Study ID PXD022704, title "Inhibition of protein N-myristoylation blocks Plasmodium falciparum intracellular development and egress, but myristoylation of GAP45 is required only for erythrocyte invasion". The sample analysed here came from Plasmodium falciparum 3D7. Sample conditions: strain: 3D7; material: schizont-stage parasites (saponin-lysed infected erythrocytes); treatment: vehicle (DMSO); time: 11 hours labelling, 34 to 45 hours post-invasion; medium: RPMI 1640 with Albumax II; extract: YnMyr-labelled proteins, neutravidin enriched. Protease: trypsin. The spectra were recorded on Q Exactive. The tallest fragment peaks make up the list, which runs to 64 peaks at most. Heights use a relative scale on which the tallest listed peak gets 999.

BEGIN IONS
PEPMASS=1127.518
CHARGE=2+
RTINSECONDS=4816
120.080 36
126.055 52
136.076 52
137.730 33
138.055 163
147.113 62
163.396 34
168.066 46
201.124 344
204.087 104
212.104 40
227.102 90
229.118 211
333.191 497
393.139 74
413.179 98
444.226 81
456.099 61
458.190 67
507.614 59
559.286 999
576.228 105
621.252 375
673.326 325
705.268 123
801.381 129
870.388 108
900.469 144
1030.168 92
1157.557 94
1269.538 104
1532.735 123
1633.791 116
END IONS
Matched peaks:
m/z 147.113: y1
m/z 333.191: y2
m/z 559.286: y4
m/z 673.326: y5
m/z 801.381: y6
m/z 900.469: y7
m/z 1157.557: y9
m/z 1532.735: y12
m/z 1633.791: y13
m/z 229.118: b2
m/z 458.190: b4
m/z 621.252: b5
m/z 444.226: y3-18
m/z 705.268: b6-17
m/z 201.124: a2
m/z 212.104: internal NP
m/z 227.102: internal PE
m/z 393.139: internal DNY
m/z 413.179: internal PEW
m/z 120.080: imm F
m/z 136.076: imm Y
Candidate: DIDNYTLDFEQVQNPEWK - 99%
Modifications: none
Molecular formula: C101H144N24O35
Backbone bonds with an ion: 11 of 17
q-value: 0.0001
Species: Plasmodium falciparum
Neutral mass: 2253.021 Da
Residues whose order the peaks leave open: D1-I2, D3-N4, L7-F9, E10-Q11, P15-E16